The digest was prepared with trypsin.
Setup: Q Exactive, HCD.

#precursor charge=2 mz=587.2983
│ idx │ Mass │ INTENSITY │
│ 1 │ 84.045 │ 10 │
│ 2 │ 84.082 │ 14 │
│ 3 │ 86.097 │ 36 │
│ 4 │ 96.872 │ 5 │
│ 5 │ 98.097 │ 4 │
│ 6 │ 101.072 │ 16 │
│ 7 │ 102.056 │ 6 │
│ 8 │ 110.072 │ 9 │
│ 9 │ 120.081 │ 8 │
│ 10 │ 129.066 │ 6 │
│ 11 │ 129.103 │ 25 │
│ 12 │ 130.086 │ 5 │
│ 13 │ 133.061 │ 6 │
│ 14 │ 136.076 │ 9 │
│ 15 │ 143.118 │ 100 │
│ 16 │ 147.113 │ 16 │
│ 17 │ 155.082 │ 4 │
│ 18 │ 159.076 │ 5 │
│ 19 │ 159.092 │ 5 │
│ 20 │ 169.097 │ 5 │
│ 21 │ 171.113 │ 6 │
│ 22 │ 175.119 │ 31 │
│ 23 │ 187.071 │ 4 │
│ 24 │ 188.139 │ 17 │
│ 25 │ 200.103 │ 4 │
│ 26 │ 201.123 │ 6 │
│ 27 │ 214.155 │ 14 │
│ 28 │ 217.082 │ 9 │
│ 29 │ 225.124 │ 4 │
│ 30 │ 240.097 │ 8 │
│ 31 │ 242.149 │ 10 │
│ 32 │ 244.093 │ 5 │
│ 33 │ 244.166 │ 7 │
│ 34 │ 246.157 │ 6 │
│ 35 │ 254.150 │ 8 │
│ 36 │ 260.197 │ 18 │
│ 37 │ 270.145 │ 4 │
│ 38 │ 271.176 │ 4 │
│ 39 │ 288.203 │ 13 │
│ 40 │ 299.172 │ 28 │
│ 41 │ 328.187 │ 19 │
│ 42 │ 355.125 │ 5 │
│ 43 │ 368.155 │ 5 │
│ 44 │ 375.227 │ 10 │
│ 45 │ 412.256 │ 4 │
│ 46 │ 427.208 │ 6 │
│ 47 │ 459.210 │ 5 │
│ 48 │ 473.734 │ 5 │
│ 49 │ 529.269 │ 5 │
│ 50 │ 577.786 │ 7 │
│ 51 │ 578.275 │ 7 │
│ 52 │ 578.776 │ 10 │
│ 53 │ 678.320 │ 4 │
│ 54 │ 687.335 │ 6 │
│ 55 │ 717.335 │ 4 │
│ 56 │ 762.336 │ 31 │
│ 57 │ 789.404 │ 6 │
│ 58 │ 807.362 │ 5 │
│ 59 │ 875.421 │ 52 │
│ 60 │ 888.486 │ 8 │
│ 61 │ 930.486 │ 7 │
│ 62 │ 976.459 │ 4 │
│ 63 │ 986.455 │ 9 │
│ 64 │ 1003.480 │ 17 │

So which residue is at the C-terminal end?
Arginine (R).

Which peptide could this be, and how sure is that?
{"[+57.0215]-IQLSQEQDR": 0.85}

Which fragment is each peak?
{"immonium E-H2O": 84.045, "immonium L/I": 86.097, "immonium Q": 101.072, "immonium E": 102.056, "a(1)": 143.118, "b(1)": 171.113, "y(1)": 175.119, "int(LS)": 201.123, "int(QL-CO)": 214.155, "int(QL)": 242.149, "int(QD)": 244.093, "a(2)": 271.176, "b(2)": 299.172, "b(3)": 412.256, "y(6)": 762.336, "y(7)": 875.421, "y(8)-NH3": 986.455, "y(8)": 1003.480}